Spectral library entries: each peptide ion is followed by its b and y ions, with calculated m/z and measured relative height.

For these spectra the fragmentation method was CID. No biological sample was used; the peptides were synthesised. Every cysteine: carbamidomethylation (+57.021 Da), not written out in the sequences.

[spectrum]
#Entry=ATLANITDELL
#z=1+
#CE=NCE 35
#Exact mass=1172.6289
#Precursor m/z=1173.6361
m/z	abundance	Ion
471.26	1	b5+
584.34	8	b6+
590.30	1	y5+
685.39	5	b7+
703.39	2	y6+
800.41	10	b8+
817.43	5	y7+
888.47	4	y8+
929.46	40	b9+
1001.55	4	y9+
1042.54	100	b10+
1102.60	3	y10+

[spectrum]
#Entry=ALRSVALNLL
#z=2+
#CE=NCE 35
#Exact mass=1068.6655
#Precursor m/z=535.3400
m/z	abundance	Ion
185.13	1	b2+
245.19	8	y2+
299.69	2	b6++
341.23	5	b3+
356.23	1	b7++
359.23	9	y3+
413.25	31	b8++
428.26	2	b4+
443.28	4	y8++
469.79	100	b9++
472.31	9	y4+
499.82	18	y9++
527.33	36	b5+
543.35	2	y5+
598.37	12	b6+
642.42	3	y6+
711.45	32	b7+
729.45	4	y7+
825.49	43	b8+
885.55	2	y8+
938.58	7	b9+

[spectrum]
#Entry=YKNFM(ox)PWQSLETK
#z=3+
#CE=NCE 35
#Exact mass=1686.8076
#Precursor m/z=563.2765
m/z	abundance	Ion
245.65	7	y4++
248.16	12	y2+
292.17	10	b2+
350.66	22	b5++
353.19	5	y6++
377.20	5	y3+
399.19	2	b6++
406.21	7	b3+
490.29	7	y4+
492.23	29	b7++
494.76	100	y8++
553.28	37	b4+
556.26	5	b8++
568.28	2	y9++
577.32	44	y5+
599.77	5	b9++
641.81	2	y10++
656.31	7	b10++
698.83	17	y11++
700.31	56	b5+
705.38	56	y6+
720.83	10	b11++
762.88	12	y12++
771.36	5	b12++
891.46	5	y7+
983.44	5	b7+
988.51	37	y8+

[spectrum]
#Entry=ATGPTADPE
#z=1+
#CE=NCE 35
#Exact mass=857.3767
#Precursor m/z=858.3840
m/z	abundance	Ion
327.17	1	b4+
360.14	1	y3+
428.21	2	b5+
499.25	12	b6+
614.28	100	b7+
629.28	7	y6+
686.30	21	y7+
711.33	1	b8+

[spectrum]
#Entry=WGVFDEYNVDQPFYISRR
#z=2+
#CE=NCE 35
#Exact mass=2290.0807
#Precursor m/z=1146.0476
m/z	abundance	Ion
531.34	1	y4+
605.27	3	b5+
734.31	2	b6+
779.39	14	y12++
843.92	73	y13++
897.38	5	b7+
901.43	3	y14++
938.52	8	y7+
974.96	2	y15++
1011.42	6	b8+
1024.50	6	y16++
1053.01	3	y17++
1058.99	2	b17++
1066.58	100	y8+
1110.49	9	b9+
1181.61	3	y9+
1225.52	56	b10+
1280.67	2	y10+
1353.57	2	b11+
1394.72	1	y11+
1557.78	3	y12+

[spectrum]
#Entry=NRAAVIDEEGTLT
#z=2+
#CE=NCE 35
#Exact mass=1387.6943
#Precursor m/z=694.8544
m/z	abundance	Ion
233.15	5	y2+
271.15	2	b2+
342.19	2	b3+
391.22	2	y4+
413.23	6	b4+
499.75	5	b9++
512.29	15	b5+
520.26	7	y5+
528.26	5	b10++
578.78	54	b11++
625.38	26	b6+
635.33	100	b12++
637.83	6	y12++
649.30	6	y6+
740.40	10	b7+
764.33	14	y7+
869.45	7	b8+
877.41	11	y8+
976.48	4	y9+
998.49	11	b9+
1047.52	2	y10+
1055.51	4	b10+
1118.56	1	y11+
1156.56	23	b11+

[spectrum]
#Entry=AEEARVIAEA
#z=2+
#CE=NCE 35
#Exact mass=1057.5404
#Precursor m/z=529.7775
m/z	abundance	Ion
201.09	23	b2+
219.10	8	y2+
290.13	14	y3+
328.67	1	b6++
329.70	1	y6++
330.13	2	b3+
385.21	4	b7++
401.17	2	b4+
403.22	4	y4+
420.73	9	b8++
429.74	8	y8++
485.25	100	b9++
494.26	23	y9++
502.29	10	y5+
557.27	5	b5+
656.34	9	b6+
658.39	4	y6+
729.43	6	y7+
769.42	57	b7+
840.46	33	b8+
858.47	10	y8+
969.50	2	b9+
987.51	3	y9+

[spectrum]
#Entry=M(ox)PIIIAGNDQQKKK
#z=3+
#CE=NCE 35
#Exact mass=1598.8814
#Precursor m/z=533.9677
m/z	abundance	Ion
245.10	11	b2+
266.18	4	y4++
275.21	4	y2+
330.21	7	y5++
358.18	20	b3+
387.73	4	y6++
403.30	2	y3+
444.75	4	y7++
471.26	17	b4+
473.26	26	y8++
508.78	43	y9++
565.32	61	y10++
584.35	7	b5+
621.86	70	y11++
655.38	6	b6+
659.42	4	y5+
663.35	6	b12++
678.40	54	y12++
712.41	2	b7+
727.40	100	b13++
941.48	4	b9+
945.51	2	y8+
1016.55	2	y9+

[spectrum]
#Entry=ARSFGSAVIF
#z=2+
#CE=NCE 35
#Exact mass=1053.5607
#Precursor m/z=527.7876
m/z	abundance	Ion
166.09	8	y1+
279.17	20	y2+
378.24	1	y3+
388.71	26	b8++
445.25	100	b9++
462.25	2	b4+
519.27	5	b5+
606.30	1	b6+
677.34	5	b7+
776.40	58	b8+
889.49	25	b9+

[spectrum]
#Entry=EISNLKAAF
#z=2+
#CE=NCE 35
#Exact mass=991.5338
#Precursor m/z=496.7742
m/z	abundance	Ion
166.09	100	y1+
237.12	23	y2+
243.13	16	b2+
308.16	10	y3+
330.17	5	b3+
332.19	5	y6++
375.71	23	y7++
378.72	3	b7++
414.23	35	b8++
432.25	6	y8++
436.26	95	y4+
444.21	8	b4+
549.34	24	y5+
557.29	11	b5+
663.38	18	y6+
685.39	5	b6+
750.41	66	y7+
756.43	6	b7+
827.46	53	b8+

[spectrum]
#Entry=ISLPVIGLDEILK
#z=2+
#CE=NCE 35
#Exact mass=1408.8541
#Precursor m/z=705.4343
m/z	abundance	Ion
260.20	1	y2+
314.21	2	b3+
502.32	3	y4+
510.33	5	b5+
548.83	100	y10++
605.38	52	y11++
617.35	8	y5+
623.41	8	b6+
680.43	2	b7+
730.43	8	y6+
787.46	57	y7+
793.52	1	b8+
900.54	28	y8+
908.55	1	b9+
999.61	5	y9+
1096.66	94	y10+
1150.67	1	b11+
1209.75	5	y11+
1263.76	2	b12+
1296.78	2	y12+

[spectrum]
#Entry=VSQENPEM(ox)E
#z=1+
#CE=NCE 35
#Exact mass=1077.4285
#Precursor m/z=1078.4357
m/z	abundance	Ion
424.14	1	y3+
444.21	1	b4+
521.19	100	y4+
558.25	6	b5+
635.23	23	y5+
655.30	2	b6+
764.28	7	y6+
784.35	16	b7+
892.34	10	y7+
931.38	54	b8+
979.37	6	y8+

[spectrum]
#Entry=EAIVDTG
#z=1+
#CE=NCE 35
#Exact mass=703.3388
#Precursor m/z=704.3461
m/z	abundance	Ion
201.09	2	b2+
314.17	24	b3+
391.18	20	y4+
413.24	39	b4+
504.27	9	y5+
528.27	43	b5+
629.31	100	b6+

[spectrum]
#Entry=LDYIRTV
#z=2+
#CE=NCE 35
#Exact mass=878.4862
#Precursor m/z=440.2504
m/z	abundance	Ion
219.13	4	y2+
229.12	45	b2+
326.19	15	y5++
375.24	32	y3+
381.71	7	b6++
383.71	3	y6++
392.18	20	b3+
488.32	28	y4+
505.27	6	b4+
651.38	100	y5+
661.37	4	b5+
762.41	6	b6+
766.41	12	y6+